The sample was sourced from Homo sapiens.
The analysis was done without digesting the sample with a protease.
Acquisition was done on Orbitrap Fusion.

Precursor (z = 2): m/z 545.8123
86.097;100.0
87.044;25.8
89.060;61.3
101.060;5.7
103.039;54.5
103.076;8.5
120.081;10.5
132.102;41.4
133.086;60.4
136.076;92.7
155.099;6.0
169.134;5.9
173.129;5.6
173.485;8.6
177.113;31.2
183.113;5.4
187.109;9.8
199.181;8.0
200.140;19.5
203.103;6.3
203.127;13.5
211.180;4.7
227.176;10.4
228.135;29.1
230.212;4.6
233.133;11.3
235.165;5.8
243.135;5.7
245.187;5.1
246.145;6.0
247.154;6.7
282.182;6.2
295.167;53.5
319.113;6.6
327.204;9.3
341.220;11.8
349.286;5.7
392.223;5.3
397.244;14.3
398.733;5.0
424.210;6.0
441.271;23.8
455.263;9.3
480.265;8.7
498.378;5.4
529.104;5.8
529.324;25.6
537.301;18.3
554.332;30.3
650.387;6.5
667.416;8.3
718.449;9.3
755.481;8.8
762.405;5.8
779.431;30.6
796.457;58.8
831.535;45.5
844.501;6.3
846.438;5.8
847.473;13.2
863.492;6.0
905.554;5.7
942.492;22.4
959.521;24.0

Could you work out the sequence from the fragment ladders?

The precursor is at m/z 545.8123, its charge is 2+, and its neutral mass is 1089.610 Da.

y series, C-terminal end first, starting from the mass of water plus a proton (19.018):
y1 132.102: +113.084 = L/I
y2 295.167: +163.065 = Y
y3 424.210: +129.043 = E
y 863.492: +439.282 = a gap, not read here
MH+ minus the last y ion: 227.13 = a gap consistent with A + R, or L/I + N, or Q + V

b series read N-terminus first; origin at a proton (1.007):
b2 228.135: +227.128 = a gap consistent with A + R, or L/I + N, or Q + V
b3 341.220: +113.085 = L/I
b4 455.263: +114.043 = N
b5 554.332: +99.069 = V
b6 667.416: +113.084 = L/I
b7 796.457: +129.041 = E
b8 959.521: +163.064 = Y
Gap between the last b ion and the whole peptide (MH+, less water): 113.09 = L/I

So far the sequence reads [gap 227.128]LNVLEYL, with masses in place of the unread parts. Leu and Ile weigh the same, so both are written L.

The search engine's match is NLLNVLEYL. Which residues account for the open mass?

227.128: NL, 227.127 by calculation
Its calculated mass is 1089.607 Da, and the precursor gives 1089.610.

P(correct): 99%
Explained peaks: immonium L/I = 86.097, immonium Y = 136.076, b7 = 796.457, y2 = 295.167, y1 = 132.102, b7-NH3 = 779.431, b5 = 554.332, b2 = 228.135, b8 = 959.521, b8-NH3 = 942.492, a2 = 200.140, b3 = 341.220, internal LL = 227.176, b4 = 455.263, internal LNV = 327.204, b6 = 667.416, internal LL-CO = 199.181, b6-NH3 = 650.387, y7 = 863.492, y3 = 424.210, internal LE = 243.135